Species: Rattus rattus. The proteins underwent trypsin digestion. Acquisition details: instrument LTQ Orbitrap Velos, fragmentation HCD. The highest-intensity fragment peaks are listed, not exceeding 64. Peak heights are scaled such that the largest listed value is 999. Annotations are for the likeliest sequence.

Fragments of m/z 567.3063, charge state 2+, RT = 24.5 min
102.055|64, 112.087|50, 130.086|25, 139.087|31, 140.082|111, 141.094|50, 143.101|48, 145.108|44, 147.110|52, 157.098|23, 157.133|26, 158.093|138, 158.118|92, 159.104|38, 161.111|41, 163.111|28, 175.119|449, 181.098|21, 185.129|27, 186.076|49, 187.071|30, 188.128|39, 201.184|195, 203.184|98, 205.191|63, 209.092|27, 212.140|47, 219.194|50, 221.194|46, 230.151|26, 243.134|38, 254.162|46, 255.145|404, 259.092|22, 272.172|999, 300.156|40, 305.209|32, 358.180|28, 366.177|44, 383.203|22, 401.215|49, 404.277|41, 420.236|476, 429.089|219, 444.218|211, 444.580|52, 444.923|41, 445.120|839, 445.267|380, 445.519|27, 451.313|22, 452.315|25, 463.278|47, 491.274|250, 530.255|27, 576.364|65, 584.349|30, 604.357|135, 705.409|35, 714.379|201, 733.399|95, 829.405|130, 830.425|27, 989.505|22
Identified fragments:
  175.119 y1 +R
  272.172 y2 +P
  401.215 y3 +E
  530.255 y4 +E
  714.379 y6 +AL
  420.236 b1 +[iTRAQ8plex]-D
  491.274 b2 +A
  604.357 b3 +L
  733.399 b4 +E
  158.093 y1-NH3
  254.162 y2-H2O
  255.145 y2-NH3
  383.203 y3-H2O
  463.278 a2
  576.364 a3
  705.409 a4
  157.133 int AL-CO
  185.129 int AL
  243.134 int LE
  259.092 int EE
  102.055 imm E
  112.087 imm R-NH3
  305.209 cleaved tag
Proposed peptide: [iTRAQ8plex]-DALEEPR
Reliability: very high, 99%
Chemical formula: C41[13C]7H80N13[15N]O17 | Monoisotopic mass: 1132.6031 Da | Error: -4.5 ppm | Share of listed intensity explained: 52% | Cleavages seen: 6 of 6 | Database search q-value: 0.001 | From protein: Ubiquitin carboxyl-terminal hydrolase 42 (Usp42, D3ZU96) | Protein positions: 1194-1200 | Measured neutral mass: 1132.598 Da | Order not fixed by the main ion series: none